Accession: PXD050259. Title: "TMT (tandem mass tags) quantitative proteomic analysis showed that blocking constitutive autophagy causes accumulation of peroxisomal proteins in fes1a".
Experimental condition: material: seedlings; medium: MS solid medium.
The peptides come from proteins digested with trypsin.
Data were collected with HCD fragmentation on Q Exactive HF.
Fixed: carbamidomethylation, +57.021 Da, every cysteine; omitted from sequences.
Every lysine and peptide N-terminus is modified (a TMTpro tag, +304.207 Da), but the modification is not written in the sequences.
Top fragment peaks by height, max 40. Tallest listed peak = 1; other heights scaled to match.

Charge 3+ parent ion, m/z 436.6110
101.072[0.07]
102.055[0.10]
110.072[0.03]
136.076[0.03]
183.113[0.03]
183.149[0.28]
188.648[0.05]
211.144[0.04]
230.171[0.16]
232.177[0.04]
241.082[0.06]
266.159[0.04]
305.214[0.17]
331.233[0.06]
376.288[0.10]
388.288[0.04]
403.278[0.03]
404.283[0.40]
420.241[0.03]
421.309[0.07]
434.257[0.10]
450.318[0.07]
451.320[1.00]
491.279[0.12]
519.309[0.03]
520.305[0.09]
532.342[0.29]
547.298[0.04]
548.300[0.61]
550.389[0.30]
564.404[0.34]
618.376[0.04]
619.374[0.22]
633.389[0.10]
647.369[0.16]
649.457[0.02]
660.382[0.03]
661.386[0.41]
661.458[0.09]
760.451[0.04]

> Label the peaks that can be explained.
451.320 -> y_1, 564.404 -> y_2, 661.458 -> y_3, 331.233 -> y_3 2+, 434.257 -> b_1, 491.279 -> b_2, 548.300 -> b_3, 647.369 -> b_4, 520.305 -> a_3, 619.374 -> a_4, 183.149 -> internal PL-CO, 211.144 -> internal PL, 102.055 -> imm. E, 305.214 -> whole tag

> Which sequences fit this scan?
EGGVPLK
Match confidence: very strong
Close rivals: -